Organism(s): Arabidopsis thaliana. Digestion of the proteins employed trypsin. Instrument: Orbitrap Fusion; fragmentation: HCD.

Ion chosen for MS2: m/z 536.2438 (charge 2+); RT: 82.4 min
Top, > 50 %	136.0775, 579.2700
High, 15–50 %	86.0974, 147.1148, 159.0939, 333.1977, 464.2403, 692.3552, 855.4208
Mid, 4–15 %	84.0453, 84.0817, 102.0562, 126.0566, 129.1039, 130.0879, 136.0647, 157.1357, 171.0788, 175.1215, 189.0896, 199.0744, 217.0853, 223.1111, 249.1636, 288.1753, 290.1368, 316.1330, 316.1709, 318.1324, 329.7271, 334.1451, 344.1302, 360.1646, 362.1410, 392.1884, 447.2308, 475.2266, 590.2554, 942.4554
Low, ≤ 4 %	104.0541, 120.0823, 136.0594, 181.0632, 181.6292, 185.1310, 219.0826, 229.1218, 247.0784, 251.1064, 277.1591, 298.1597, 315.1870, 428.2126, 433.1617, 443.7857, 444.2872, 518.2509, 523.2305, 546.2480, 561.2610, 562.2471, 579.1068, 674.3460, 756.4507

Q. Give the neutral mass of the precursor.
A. In daltons, 1070.473, from (m/z − 1.00728) × 2.

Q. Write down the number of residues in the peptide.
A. It contains 8 residues.

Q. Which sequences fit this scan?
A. ESYLDMWK [99%]

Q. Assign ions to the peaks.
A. 84.0453 Imm-E-H2O; 84.0817 Imm-K-NH3; 86.0974 Imm-L/I; 102.0562 a1; 104.0541 Imm-M; 129.1039 y1-H2O; 130.0879 y1-NH3; 136.0775 Imm-Y; 147.1148 y1; 159.0939 Imm-W; 189.0896 a2; 199.0744 b2-H2O; 217.0853 b2; 219.0826 internal DM-CO; 223.1111 internal SY-CO; 229.1218 internal LD; 247.0784 internal DM; 249.1636 internal YL-CO; 251.1064 internal SY; 277.1591 internal YL; 290.1368 y4++; 315.1870 y2-H2O; 316.1709 y2-NH3; 318.1324 internal MW; 333.1977 y2; 360.1646 internal LDM; 362.1410 b3-H2O; 392.1884 internal YLD; 428.2126 y6++; 433.1617 internal DMW; 464.2403 y3; 475.2266 b4-H2O; 523.2305 internal YLDM; 546.2480 internal LDMW; 561.2610 y4-H2O; 562.2471 y4-NH3; 579.2700 y4; 590.2554 b5-H2O; 674.3460 y5-H2O; 692.3552 y5; 855.4208 y6; 942.4554 y7

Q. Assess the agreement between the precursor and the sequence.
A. Against the calculated m/z of 536.2444, the error is -1.2 ppm.

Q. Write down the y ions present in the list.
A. y1, y2, y3, y4, y5, y6 and y7.

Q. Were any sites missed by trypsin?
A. Missed cleavages: none.